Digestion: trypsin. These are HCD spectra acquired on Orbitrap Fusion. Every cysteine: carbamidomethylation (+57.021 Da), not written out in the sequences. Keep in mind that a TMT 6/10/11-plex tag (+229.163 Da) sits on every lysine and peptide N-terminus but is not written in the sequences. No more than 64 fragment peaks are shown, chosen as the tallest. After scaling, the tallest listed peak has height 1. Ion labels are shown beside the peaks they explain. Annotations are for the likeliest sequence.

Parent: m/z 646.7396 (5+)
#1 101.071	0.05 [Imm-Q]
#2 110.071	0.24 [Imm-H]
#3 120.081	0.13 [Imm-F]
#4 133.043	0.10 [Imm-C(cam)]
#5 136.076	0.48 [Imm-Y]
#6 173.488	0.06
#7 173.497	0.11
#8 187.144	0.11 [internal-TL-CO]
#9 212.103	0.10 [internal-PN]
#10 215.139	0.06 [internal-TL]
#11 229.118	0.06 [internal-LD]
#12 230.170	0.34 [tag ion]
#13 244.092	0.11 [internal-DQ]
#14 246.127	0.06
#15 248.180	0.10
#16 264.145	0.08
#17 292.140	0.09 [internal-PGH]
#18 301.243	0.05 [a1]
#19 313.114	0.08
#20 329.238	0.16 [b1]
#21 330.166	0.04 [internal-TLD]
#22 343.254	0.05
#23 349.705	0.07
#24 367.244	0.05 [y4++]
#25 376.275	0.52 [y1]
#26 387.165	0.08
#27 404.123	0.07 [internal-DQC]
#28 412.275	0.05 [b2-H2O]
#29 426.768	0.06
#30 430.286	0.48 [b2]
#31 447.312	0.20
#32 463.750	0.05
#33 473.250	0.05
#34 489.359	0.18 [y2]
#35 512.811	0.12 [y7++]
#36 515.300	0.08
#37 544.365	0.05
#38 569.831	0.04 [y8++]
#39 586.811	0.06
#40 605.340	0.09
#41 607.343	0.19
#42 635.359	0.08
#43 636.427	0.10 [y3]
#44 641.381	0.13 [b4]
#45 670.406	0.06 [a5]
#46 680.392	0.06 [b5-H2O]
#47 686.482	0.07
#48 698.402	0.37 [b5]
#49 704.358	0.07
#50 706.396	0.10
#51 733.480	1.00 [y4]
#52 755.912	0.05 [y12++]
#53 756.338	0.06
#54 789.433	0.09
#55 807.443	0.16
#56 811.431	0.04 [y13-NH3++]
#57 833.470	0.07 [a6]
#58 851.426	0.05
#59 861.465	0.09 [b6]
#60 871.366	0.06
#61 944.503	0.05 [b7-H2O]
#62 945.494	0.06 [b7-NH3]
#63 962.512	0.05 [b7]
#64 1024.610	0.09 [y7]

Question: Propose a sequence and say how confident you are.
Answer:
* VTPNGYTLDQCIQTGVDNPGHPFIK [0.99]